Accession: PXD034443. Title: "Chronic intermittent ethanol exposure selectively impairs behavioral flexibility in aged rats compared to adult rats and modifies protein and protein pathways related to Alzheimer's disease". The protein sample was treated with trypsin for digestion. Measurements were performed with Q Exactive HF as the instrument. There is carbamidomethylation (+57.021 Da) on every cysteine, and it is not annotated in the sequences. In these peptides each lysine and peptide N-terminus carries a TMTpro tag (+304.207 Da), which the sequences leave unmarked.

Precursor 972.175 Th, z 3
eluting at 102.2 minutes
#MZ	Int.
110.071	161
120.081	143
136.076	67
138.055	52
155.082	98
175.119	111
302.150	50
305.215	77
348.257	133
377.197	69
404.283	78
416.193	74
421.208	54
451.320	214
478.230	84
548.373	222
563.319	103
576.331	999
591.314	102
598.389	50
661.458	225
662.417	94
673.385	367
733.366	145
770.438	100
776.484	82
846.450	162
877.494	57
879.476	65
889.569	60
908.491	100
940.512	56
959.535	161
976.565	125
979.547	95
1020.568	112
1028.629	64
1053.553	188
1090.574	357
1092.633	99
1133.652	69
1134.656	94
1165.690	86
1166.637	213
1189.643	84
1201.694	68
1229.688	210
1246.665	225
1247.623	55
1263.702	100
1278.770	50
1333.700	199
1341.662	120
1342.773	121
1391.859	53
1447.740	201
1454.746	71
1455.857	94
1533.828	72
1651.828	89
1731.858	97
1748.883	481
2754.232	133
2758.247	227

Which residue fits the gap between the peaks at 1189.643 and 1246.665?
The observed gap, 57.022, agrees with the residue mass of glycine (G), 57.021.

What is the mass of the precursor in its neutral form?
Neutral mass = 3 × (m/z − 1.00728) = 2913.503 Da.

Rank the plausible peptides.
{"VGDPPPEGLPGFNSGVMLLNLEAMR": 0.99}

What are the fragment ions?
- b3, 576.331
- y16, 1748.883
- b4, 673.385
- y9, 1090.574
- y11, 1246.665
- b9, 1166.637
- y13, 1447.740
- y12, 1333.700
- b8, 1053.553
- y7, 846.450
- y8, 959.535
- y6, 733.366
- imm(F), 120.081
- y1, 175.119
- internal-PPPEGL, 591.314
- b5, 770.438
- b10, 1263.702
- internal-PG, 155.082
- y16-NH3, 1731.858
- y15, 1651.828
- y10, 1189.643
- internal-PPPEG, 478.230
- b1, 404.283
- intact tag, 305.215
- internal-PGFN, 416.193
- y3, 377.197
- internal-PPPE, 421.208
- internal-PGF, 302.150

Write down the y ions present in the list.
y1, y3, y6, y7, y8, y9, y10, y11, y12, y13, y15 and y16.